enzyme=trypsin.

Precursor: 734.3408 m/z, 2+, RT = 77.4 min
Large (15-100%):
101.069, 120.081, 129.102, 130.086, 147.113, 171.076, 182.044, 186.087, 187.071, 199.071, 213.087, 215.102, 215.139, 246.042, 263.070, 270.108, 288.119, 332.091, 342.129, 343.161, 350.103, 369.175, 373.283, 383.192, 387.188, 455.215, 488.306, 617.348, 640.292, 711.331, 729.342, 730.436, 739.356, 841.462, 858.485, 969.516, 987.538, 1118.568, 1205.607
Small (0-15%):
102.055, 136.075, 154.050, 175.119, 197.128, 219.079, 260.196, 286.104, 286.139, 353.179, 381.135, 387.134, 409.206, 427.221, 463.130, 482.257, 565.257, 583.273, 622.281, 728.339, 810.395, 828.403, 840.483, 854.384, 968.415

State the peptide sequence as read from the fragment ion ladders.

The precursor m/z of 734.3408 at charge 2+ translates to a neutral mass of 1466.667 Da.

y ions: C-terminus first, starting mass water plus a proton (19.018):
y1 147.113: +128.095 = K
y2 260.196: +113.083 = L/I
y3 373.283: +113.087 = L/I
y4 488.306: +115.023 = D
y5 617.348: +129.042 = E
y6 730.436: +113.088 = L/I
y7 858.485: +128.049 = Q
y8 987.538: +129.053 = E
y9 1118.568: +131.030 = M
y10 1205.607: +87.039 = S
Gap from the last y ion to MH+: 262.07 = a gap that could be D + M(+15.99), or M + M

b ions read from the N-terminal end; the starting point is a proton (1.007):
b2 263.070: +262.063 = a gap that could be D + M(+15.99), or M + M
b3 350.103: +87.033 = S

Partial sequence: (262.063 Da)SMEQLEDLLK. Each L may be isoleucine.

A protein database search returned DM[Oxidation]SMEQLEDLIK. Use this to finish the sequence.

262.063: DM[Oxidation], 262.062 by calculation
Its calculated mass is 1466.663 Da, and the precursor gives 1466.667.

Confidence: high, 99%
Labelled peaks:
imm Q	101.069
imm E	102.055
y1-H2O	129.102
y1-NH3	130.086
y1	147.113
b2-CH4SO	199.071
y2	260.196
b2	263.070
b3-CH4SO	286.104
b3-H2O	332.091
b3	350.103
y3	373.283
b4-H2O	463.130
y4	488.306
y5	617.348
y6	730.436
y7-H2O	840.483
y7-NH3	841.462
y7	858.485
y8-H2O	969.516
y8	987.538
y9	1118.568
y10	1205.607